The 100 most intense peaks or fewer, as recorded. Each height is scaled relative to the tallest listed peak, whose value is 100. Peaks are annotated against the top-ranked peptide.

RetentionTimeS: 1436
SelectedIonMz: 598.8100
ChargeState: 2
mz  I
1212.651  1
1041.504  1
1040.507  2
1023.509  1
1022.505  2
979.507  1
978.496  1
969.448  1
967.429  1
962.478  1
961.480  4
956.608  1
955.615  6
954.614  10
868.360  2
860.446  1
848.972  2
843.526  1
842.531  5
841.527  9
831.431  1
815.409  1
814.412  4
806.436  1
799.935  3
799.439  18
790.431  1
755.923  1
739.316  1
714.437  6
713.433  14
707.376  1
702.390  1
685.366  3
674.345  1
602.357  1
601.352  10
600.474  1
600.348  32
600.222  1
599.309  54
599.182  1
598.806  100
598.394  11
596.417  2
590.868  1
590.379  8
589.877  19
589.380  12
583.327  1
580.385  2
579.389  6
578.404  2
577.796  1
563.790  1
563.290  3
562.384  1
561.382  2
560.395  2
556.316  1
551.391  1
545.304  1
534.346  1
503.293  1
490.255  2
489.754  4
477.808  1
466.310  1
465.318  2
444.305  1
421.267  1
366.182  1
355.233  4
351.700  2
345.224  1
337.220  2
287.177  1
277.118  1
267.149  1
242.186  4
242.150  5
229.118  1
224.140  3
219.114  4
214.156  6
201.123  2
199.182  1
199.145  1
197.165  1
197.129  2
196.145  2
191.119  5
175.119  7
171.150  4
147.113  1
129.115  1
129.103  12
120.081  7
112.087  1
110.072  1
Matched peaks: 175.119 is y1, 444.305 is y3, 287.177 is y4++, 702.390 is y5, 351.700 is y5++, 831.431 is y6, 978.496 is y7, 489.754 is y7++, 563.290 is y8++, 219.114 is b2, 366.182 is b3, 1022.505 is b8, 556.316 is y4-NH3, 685.366 is y5-NH3, 814.412 is y6-NH3, 961.480 is y7-NH3, 191.119 is a2, 598.806 is precursor++, 112.087 is immonium R-NH3, 120.081 is immonium F, 129.115 is immonium R, 490.255 is y7++ isotope, 563.790 is y8++ isotope, 599.309 is precursor++ isotope, 815.409 is y6-NH3 isotope, 962.478 is y7-NH3 isotope, 979.507 is y7 isotope, 1023.509 is b8 isotope
Top hit: AFFEEELRR (0.99)
Molecular formula: C54H81N15O16 | Calculated monoisotopic mass: 1195.5986 Da | Explained intensity: 45% | Bonds covered: 7 of 8 | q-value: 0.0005 | Protein: PAS domain S-box-containing protein/diguanylate cyclase (GGDEF) domain-containing protein (SAMN02745219_03390, A0A1M6MBR5) | Measured neutral mass: 1195.605 Da
Probable co-eluting peptide: QLLKLPGGTIR, charge 2, m/z 598.38; its peaks: 242.150 is b2, 355.233 is b3, 503.293 is y5, 596.417 is b5, 600.348 is y6, 713.433 is y7, 841.527 is y8, 954.614 is y9

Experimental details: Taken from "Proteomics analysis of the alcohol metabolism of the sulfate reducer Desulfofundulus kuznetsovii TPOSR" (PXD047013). The specimen is from Desulfofundulus sp. TPOSR. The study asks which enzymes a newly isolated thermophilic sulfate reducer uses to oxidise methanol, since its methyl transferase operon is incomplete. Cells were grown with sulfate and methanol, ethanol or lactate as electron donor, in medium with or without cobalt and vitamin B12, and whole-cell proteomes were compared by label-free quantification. Sample conditions: strain: TPOSR (DSM 110707); genome: GCF_011393055.1; material: cells; treatment: lactate (20 mM) as electron donor; time: mid-exponential phase. The proteins had been digested by trypsin. Fragmentation was carried out by HCD, with Orbitrap Exploris 480 as the instrument.